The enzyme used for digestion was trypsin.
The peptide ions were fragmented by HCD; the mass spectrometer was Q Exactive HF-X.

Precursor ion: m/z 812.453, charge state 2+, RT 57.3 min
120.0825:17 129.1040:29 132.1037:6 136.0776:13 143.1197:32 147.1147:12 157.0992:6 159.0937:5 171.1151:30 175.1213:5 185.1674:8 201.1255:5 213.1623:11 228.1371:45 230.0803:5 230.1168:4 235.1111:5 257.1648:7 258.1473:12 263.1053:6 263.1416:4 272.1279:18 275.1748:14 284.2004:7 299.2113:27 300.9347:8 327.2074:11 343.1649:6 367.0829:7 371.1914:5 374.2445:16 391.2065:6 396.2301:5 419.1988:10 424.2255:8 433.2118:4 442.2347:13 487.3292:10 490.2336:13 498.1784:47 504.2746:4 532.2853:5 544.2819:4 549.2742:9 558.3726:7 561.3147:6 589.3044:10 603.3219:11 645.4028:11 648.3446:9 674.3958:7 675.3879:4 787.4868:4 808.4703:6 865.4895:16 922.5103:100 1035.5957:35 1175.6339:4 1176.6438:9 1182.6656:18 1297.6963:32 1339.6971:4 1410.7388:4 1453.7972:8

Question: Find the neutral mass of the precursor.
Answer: 1622.891 Da, which is the difference m/z − 1.00728 multiplied by 2.

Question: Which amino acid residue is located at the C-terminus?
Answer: Lysine (K)

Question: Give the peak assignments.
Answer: y9 (922.51); b3 (228.14); y10 (1035.60); a2 (143.12); y12 (1297.70); b2 (171.12); y1-H2O (129.10); a4 (299.21); internal-GVD (272.13); y11 (1182.67); immonium F (120.08); y8 (865.49); y3 (374.24); y2 (275.17); immonium Y (136.08); b5 (442.23); y2-NH3 (258.15); y1 (147.11); internal-LV (213.16); y6 (645.40); b4 (327.21); b6 (589.30); internal-GVDF (419.20); y4 (487.33); internal-LV-CO (185.17); b5-H2O (424.23); y14 (1453.80); y2-H2O (257.16); internal-ALV (284.20); y5 (558.37); internal-VG (157.10); y7 (808.47); internal-DF (263.11); internal-DF-CO (235.11); internal-DFIG (433.21)

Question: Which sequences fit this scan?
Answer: AVGVDFIGGYSALVQK
Confidence: confident, 99%
Close rivals: -

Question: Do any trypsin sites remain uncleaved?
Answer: No.

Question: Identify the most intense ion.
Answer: Peak m/z 922.5103 -> y9: the last 9 residues (GGYSALVQK), charge 1+.

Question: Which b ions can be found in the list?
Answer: b2, b3, b4, b5 and b6.